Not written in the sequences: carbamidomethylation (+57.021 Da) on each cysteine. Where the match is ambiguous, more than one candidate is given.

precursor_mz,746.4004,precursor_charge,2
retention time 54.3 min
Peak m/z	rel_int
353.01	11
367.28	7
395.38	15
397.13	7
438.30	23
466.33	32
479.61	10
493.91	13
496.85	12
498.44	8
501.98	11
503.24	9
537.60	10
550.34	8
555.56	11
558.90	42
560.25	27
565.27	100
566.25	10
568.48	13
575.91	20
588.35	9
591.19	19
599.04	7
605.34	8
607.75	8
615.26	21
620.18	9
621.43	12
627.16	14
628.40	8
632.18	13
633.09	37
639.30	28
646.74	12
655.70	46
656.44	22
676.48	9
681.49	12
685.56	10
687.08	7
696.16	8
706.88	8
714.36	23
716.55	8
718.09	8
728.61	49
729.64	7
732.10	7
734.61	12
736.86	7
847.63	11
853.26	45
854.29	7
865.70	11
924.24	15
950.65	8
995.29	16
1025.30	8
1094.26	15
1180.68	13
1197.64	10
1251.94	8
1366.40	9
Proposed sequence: GGSPVVAAILNAM[+15.9949]LY, probability 85%
Formula: C67H110N16O20S
Theoretical neutral mass: 1490.7803 Da
Matched intensity: 17%
Backbone bonds with an ion: 6 of 14
Termini: one end was not made by the enzyme
Order not shown by the fragments: G1-V5, N11-M13, L14-Y15
Matched peaks: 496.85 b6; 550.34 b7-H2O; 627.16 y5; 639.30 b8; 853.26 y7; 854.29 y7 isotope; 924.24 y8; 995.29 y9; 1094.26 y10; 1197.64 b13

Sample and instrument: Species in the dataset: Acetobacterium wieringae and Anaerotignum neopropionicum DSM 3847. Experimental condition: strain: Acetobacterium wieringae strain JM + Anaerotignum neopropionicum DSM 3847; material: cell pellet; treatment: carbon monoxide with 20 mM acetate; medium: basal medium with 1 mM formate, 0.1 g/L yeast extract, 20 mM acetate, CO/N2/CO2 (50:30:20) headspace; time: day 15; extract: SDS lysate, in-gel trypsin digest; fraction: gel slice 3. The digestion used trypsin. Acquisition details: instrument LTQ Orbitrap, fragmentation CID. Fragment masses are of low resolution, good to about 0.5 m/z.